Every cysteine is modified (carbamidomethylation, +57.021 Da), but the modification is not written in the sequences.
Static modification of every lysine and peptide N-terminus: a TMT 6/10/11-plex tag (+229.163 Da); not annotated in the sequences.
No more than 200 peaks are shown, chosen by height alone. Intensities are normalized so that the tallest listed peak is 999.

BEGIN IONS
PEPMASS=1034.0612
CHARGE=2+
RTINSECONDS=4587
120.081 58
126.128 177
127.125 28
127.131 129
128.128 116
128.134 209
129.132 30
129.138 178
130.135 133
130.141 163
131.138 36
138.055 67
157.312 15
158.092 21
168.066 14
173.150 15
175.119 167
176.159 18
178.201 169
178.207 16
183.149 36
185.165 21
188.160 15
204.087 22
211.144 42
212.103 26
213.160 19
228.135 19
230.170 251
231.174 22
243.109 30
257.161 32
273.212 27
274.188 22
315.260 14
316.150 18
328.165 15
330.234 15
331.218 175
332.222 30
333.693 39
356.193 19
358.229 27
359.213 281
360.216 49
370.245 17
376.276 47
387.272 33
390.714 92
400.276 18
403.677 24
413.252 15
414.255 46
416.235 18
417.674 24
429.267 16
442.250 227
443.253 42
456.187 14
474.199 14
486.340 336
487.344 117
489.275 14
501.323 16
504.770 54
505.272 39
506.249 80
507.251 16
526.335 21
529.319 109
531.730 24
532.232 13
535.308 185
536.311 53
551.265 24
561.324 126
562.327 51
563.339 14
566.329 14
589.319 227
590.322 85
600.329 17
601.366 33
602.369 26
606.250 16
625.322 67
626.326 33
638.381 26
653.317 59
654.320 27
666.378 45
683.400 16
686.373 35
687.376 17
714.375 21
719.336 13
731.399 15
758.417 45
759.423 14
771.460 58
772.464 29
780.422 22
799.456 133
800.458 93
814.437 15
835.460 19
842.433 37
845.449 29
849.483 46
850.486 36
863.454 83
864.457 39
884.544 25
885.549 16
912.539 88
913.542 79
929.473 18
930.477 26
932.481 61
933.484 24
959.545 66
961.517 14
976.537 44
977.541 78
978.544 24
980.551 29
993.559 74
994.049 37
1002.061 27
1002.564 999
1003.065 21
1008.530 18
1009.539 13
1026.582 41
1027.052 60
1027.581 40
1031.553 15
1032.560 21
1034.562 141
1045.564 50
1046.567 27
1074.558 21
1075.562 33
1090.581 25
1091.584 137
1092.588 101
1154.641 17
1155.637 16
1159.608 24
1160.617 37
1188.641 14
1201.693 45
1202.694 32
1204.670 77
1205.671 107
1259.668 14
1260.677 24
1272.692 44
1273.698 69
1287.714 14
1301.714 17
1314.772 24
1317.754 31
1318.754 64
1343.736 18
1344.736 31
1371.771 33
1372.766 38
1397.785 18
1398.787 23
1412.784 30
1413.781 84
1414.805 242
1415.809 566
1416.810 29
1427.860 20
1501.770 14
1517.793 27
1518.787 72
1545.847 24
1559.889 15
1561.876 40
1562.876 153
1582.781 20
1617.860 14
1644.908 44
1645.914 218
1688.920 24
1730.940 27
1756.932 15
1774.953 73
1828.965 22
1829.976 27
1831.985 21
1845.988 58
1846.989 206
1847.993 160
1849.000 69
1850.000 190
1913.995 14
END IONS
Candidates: {"EM[Oxidation]FPIINQFTDVLVR": "99%"}
Mods: oxidation on M2
Elemental formula: C92[13C]4H152N21[15N]O26S
Calculated monoisotopic mass: 2066.1073 Da
Precursor mass error: +0.2 ppm
Matched intensity: 46%
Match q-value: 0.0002
Organism: Mus musculus
Observed mass: 2066.108 Da
Order taken from the database: F9-T10
Explained peaks: [(120.081, "imm. F"), (126.128, "reporter ion"), (127.125, "reporter ion"), (127.131, "reporter ion"), (128.128, "reporter ion"), (128.134, "reporter ion"), (129.132, "reporter ion"), (129.138, "reporter ion"), (130.135, "reporter ion"), (130.141, "reporter ion"), (131.138, "reporter ion"), (158.092, "y1-NH3"), (175.119, "y1"), (230.170, "tag ion"), (231.174, "tag ion 13C"), (257.161, "y2-NH3"), (274.188, "y2"), (316.150, "internal-TDV"), (331.218, "a1"), (332.222, "a1 13C"), (356.193, "internal-INQ"), (359.213, "b1"), (360.216, "b1 13C"), (370.245, "y3-NH3"), (387.272, "y3"), (442.250, "b2-CH4SO"), (443.253, "b2-CH4SO 13C"), (486.340, "y4"), (487.344, "y4 13C"), (489.275, "y8²⁺"), (506.249, "b2"), (507.251, "b2 13C"), (566.329, "internal-PIINQ"), (589.319, "b3-CH4SO"), (590.322, "b3-CH4SO 13C"), (601.366, "y5"), (602.369, "y5 13C"), (625.322, "a3"), (626.326, "a3 13C"), (653.317, "b3"), (654.320, "b3 13C"), (686.373, "b4-CH4SO"), (687.376, "b4-CH4SO 13C"), (799.456, "b5-CH4SO"), (800.458, "b5-CH4SO 13C"), (835.460, "a5"), (845.449, "b5-H2O"), (849.483, "y7"), (850.486, "y7 13C"), (863.454, "b5"), (864.457, "b5 13C"), (912.539, "b6-CH4SO"), (913.542, "b6-CH4SO 13C"), (976.537, "b6"), (977.541, "y8"), (978.544, "y8 13C"), (1002.061, "p-CH4SO²⁺"), (1026.582, "b7-CH4SO"), (1027.581, "b7-CH4SO 13C"), (1074.558, "y9-NH3"), (1090.581, "b7"), (1091.584, "y9"), (1092.588, "y9 13C"), (1154.641, "b8-CH4SO"), (1155.637, "b8-CH4SO 13C"), (1204.670, "y10"), (1205.671, "y10 13C"), (1301.714, "b9-CH4SO"), (1317.754, "y11"), (1397.785, "y12-NH3"), (1398.787, "y12-NH3 13C"), (1414.805, "y12"), (1517.793, "b11-CH4SO"), (1561.876, "y13"), (1644.908, "y14-CH4SO")]

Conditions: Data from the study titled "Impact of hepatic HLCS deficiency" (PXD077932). The sample material stems from Mus musculus. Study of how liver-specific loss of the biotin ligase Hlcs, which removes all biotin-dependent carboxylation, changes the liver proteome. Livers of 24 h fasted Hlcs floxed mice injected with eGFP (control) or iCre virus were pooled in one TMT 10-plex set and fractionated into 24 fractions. The sample: run type: fraction series; material: liver; genotype: Hlcs floxed; time: 24 h fasted; tmt mix: eGFP-injected control and iCre-injected Hlcs liver knockout; fraction: 10. Enzyme used for proteolysis: trypsin. MS2 spectra: HCD, acquired on Orbitrap Fusion Lumos.